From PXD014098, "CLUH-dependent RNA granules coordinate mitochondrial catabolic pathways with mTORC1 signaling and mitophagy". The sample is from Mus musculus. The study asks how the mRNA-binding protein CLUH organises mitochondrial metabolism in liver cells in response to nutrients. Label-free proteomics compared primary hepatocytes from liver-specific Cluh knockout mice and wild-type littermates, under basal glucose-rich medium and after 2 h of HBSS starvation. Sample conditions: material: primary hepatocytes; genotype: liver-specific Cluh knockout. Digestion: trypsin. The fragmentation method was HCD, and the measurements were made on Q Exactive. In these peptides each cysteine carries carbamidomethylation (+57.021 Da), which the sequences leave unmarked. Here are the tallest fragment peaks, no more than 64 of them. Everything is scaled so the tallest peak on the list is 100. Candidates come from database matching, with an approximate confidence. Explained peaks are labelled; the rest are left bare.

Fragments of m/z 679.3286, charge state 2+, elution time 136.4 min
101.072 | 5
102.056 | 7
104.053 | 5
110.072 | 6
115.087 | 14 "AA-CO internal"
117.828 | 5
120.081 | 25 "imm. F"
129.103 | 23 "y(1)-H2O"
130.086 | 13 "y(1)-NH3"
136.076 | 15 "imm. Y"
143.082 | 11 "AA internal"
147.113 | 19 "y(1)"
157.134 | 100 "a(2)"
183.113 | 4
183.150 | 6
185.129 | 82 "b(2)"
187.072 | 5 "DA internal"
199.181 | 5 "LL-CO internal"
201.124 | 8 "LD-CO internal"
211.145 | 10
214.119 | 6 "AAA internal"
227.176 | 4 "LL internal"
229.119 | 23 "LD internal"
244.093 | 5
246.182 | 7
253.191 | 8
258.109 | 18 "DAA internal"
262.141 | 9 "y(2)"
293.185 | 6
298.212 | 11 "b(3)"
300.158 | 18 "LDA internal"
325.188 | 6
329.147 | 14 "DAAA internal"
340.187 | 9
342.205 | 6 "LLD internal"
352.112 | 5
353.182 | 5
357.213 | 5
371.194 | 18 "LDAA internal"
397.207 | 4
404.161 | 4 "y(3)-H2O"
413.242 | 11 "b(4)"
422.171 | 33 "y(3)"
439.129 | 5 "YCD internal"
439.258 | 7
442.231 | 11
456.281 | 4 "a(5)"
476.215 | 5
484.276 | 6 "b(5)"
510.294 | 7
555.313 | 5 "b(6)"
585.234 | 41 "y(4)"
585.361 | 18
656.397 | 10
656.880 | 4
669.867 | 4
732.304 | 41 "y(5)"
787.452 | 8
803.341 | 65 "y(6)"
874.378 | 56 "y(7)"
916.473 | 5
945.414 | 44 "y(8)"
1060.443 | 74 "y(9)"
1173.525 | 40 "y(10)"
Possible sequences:
* ALLDAAAFYCDK	very high, 99%
Molecular formula: C61H92N14O19S; Calculated mass: 1356.6384 Da; Share of listed intensity explained: 82%; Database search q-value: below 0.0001; Protein: Formimidoyltransferase-cyclodeaminase (Ftcd, Q91XD4); Species: Mus musculus; Precursor neutral mass: 1356.643 Da; Residues the ladder does not order: A1-L2